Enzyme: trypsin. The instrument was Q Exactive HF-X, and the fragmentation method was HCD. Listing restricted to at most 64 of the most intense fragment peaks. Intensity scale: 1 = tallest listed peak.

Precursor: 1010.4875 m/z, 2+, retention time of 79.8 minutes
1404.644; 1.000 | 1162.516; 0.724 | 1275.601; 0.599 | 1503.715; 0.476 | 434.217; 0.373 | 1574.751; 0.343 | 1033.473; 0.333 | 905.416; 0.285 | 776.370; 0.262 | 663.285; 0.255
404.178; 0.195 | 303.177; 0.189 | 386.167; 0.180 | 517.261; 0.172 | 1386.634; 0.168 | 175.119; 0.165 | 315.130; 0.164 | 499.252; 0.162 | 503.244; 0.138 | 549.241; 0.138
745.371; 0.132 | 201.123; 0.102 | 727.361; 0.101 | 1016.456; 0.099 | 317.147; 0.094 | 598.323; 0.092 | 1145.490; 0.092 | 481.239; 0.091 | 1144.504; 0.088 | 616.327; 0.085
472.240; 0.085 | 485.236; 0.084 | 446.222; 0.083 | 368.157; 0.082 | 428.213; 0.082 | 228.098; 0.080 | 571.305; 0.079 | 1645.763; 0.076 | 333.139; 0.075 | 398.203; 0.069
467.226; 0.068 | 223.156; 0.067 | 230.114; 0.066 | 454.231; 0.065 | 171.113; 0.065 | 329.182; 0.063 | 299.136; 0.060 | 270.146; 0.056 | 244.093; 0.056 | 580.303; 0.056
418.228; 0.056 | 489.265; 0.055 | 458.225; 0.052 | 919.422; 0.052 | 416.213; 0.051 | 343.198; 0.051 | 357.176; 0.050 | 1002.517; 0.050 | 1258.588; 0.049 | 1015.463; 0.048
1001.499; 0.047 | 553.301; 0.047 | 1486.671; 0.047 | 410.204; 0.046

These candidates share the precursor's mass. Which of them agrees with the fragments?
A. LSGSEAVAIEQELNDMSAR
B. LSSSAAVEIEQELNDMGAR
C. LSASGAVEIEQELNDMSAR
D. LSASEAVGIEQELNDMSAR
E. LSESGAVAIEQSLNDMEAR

Candidate B.

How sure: 99%
Peak labels: y1 at 175.12, y3 at 303.18, y4 at 434.22, y5 at 549.24, y6 at 663.29, y7 at 776.37, y8 at 905.42, y9 at 1033.47, y10 at 1162.52, y11 at 1275.60, y12 at 1404.64, y13 at 1503.72, y14 at 1574.75, y15 at 1645.76, b2 at 201.12, b5 at 446.22, b6 at 517.26, b7 at 616.33, b8 at 745.37, y9-H2O at 1015.46, y9-NH3 at 1016.46, y10-H2O at 1144.50, y10-NH3 at 1145.49, y11-NH3 at 1258.59, y12-H2O at 1386.63, y13-NH3 at 1486.67, b3-H2O at 270.15, b4-H2O at 357.18, b5-H2O at 428.21, b6-H2O at 499.25, b7-H2O at 598.32, b8-H2O at 727.36, a5 at 418.23, a6 at 489.27, internal AV at 171.11, internal SAA at 230.11, internal SSAA at 317.15, internal SAAV at 329.18, internal SSSA at 333.14, internal QELN at 485.24